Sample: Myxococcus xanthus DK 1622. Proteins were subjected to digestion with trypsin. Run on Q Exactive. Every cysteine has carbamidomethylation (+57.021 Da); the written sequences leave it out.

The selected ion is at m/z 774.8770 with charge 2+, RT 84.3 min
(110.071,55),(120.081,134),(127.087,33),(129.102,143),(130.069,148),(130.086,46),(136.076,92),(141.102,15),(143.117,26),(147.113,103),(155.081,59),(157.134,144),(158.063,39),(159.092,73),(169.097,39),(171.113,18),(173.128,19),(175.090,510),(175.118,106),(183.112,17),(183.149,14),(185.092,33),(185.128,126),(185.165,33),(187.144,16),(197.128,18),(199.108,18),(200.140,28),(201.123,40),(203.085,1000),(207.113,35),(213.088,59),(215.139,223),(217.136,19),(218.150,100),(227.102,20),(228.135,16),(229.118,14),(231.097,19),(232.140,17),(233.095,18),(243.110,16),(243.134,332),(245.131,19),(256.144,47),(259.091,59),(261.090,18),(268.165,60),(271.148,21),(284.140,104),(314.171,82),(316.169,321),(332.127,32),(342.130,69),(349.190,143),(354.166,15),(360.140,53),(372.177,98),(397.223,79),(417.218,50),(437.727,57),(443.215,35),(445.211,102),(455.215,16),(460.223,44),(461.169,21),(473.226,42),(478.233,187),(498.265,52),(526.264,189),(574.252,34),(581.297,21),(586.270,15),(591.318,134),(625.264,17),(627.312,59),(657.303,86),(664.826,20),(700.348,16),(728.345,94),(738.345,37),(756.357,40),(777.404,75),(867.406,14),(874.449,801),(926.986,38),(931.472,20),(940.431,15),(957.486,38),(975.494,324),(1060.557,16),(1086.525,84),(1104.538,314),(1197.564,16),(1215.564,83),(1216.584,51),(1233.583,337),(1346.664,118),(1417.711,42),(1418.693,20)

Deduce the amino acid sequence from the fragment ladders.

Precursor at m/z 774.8770 and 2+, hence neutral mass 1547.739 Da.

y fragments, read from the C-terminus, starting with one water and one proton (19.018):
y1 147.113: +128.095 = K
y2 218.150: +71.037 = A
y3 349.190: +131.040 = M
y4 478.233: +129.043 = E
y5 591.318: +113.085 = L/I
y7 874.449: +283.131 = possibly P + W
y8 975.494: +101.045 = T
y9 1104.538: +129.044 = E
y10 1233.583: +129.045 = E
y11 1346.664: +113.081 = L/I
y12 1417.711: +71.047 = A
Interval from the last y ion to the full peptide (MH+): 131.04 = M

Start at 1.007 (a proton) and follow the b series from the N-terminus:
b2 203.085: +202.078 = possibly A + M, or D + S, or T + T
b3 316.169: +113.084 = L/I
b4 445.211: +129.042 = E
b5 574.252: +129.041 = E

Reading, N- to C-terminus: MALEET[283.131 Da]LEMAK (unresolved stretches are given as masses). Read L as L or I.

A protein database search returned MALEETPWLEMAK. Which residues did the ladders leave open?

283.131: PW, 283.132 by calculation
The whole peptide comes to 1547.736 Da, against 1547.739 measured.

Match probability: 99%
Fragment annotation: y1-H2O (129.102); y1-NH3 (130.086); y1 (147.113); int. AL-CO (157.134); imm W (159.092); int. TP-CO (171.113); a2 (175.090); int. AL (185.128); int. TP (199.108); y2-H2O (200.140); y2-NH3 (201.123); b2 (203.085); int. ET-H2O (213.088); int. LE-CO (215.139); y2 (218.150); int. ET (231.097); int. EM-CO (233.095); int. LE (243.134); int. PW-CO (256.144); int. EE (259.091); int. EM (261.090); int. PW (284.140); int. ALE (314.171); b3 (316.169); int. EMA (332.127); int. EET-H2O (342.130); y3 (349.190); int. LEE-H2O (354.166); int. EET (360.140); int. LEE (372.177); int. PWL (397.223); a4 (417.218); y7²⁺ (437.727); int. ALEE (443.215); b4 (445.211); y4-H2O (460.223); int. LEET (473.226); y4 (478.233); int. PWLE (526.264); b5 (574.252); y5 (591.318); int. PWLEM (657.303); y11-H2O²⁺ (664.826); y12-H2O²⁺ (700.348); int. PWLEMA (728.345); y7 (874.449); b8-H2O (940.431); y8-H2O (957.486); y8 (975.494); y9-H2O (1086.525); y9 (1104.538); y10-H2O (1215.564); y10 (1233.583); y11 (1346.664); y12 (1417.711)